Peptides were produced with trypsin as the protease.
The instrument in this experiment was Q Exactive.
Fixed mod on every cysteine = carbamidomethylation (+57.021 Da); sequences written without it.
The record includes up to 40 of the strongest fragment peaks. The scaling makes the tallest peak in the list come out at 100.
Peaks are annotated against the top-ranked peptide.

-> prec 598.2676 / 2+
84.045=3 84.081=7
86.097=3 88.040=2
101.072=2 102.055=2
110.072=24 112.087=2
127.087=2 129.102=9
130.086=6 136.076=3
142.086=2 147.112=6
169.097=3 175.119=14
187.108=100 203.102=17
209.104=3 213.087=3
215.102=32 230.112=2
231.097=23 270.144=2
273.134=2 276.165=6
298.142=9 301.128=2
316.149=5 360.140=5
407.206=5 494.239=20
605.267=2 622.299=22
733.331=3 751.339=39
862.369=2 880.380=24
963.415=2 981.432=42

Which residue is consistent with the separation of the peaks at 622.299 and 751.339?
Subtraction gives 129.040, which matches the residue mass of glutamate (E) (129.043).

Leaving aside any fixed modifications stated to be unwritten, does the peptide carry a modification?
None to report.

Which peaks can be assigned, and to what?
84.05 is imm(E-H2O), 88.04 is a1, 101.07 is imm(Q), 102.06 is imm(E), 112.09 is imm(R-NH3), 175.12 is y1, 187.11 is a2, 203.10 is int. TE-CO, 213.09 is int. TE-H2O, 215.10 is b2, 231.10 is int. TE, 276.17 is y2, 298.14 is b3-H2O, 316.15 is b3, 360.14 is int. TEE, 407.21 is y3, 494.24 is y4, 605.27 is y5-NH3, 622.30 is y5, 733.33 is y6-H2O, 751.34 is y6, 862.37 is y7-H2O, 880.38 is y7, 963.42 is y8-H2O, 981.43 is y8

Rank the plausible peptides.
DVTEEQSMTR
Assignment confidence: high
Alternative assignments: none

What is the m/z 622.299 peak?
What appears at m/z 622.299 is y5, namely the last 5 residues (QSMTR), charge 1+.

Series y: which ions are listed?
y1, y2, y3, y4, y5, y6, y7 and y8.

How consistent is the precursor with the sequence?
From the calculated m/z, 598.2666, an error of +1.7 ppm follows.